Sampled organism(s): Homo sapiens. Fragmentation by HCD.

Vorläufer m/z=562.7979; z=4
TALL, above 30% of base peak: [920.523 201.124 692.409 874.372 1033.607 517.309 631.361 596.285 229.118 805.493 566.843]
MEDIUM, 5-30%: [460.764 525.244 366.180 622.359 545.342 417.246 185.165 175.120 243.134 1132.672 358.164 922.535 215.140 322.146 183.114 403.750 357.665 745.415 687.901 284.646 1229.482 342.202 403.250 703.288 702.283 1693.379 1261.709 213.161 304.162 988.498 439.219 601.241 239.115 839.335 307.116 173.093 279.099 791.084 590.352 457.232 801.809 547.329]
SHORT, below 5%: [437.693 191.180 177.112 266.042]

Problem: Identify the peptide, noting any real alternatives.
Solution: ATTHNAYDLEVIDIFKIER
P(correct): 0.99
Runners-up: -

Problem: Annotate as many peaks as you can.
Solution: 175.120: y1; 304.162: y2; 417.246: y3; 545.342: y4; 692.409: y5; 805.493: y6; 403.250: y6++; 920.523: y7; 460.764: y7++; 1033.607: y8; 517.309: y8++; 1132.672: y9; 566.843: y9++; 1261.709: y10; 631.361: y10++; 687.901: y11++; 745.415: y12++; 173.093: b2; 525.244: b5; 596.285: b6; 874.372: b8; 437.693: b8++; 622.359: y10-H2O++; 185.165: internal-VI-CO; 201.124: internal-DL-CO; 213.161: internal-VI; 215.140: internal-LE-CO; 229.118: internal-DL; 239.115: internal-TH; 243.134: internal-LE; 279.099: internal-YD; 342.202: internal-LEV; 358.164: internal-DLE; 457.232: internal-DLEV

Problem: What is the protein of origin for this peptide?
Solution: Poly [ADP-ribose] polymerase 1 (PARP1, P09874), residues 823 to 841.

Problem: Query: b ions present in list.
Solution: b2, b5, b6 and b8.